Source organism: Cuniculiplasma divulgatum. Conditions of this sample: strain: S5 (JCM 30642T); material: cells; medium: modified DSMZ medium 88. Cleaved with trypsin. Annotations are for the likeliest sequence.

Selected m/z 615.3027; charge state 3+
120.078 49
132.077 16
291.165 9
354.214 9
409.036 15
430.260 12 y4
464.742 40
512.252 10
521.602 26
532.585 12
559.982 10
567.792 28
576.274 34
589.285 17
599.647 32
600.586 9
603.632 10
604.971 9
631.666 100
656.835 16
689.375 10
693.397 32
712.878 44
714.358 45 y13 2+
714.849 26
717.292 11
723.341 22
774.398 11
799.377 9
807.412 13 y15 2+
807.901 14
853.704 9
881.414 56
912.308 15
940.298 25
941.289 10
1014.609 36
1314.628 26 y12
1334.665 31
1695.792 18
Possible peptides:
1) ETSVIVHSSDTEEPSVK: 0.90
Precursor mass error: +0.8 ppm
Explained intensity: 10%
Observed mass: 1842.886 Da
Residues the ladder does not order: E1-T2, S3-V4, V6-E13, P14-K17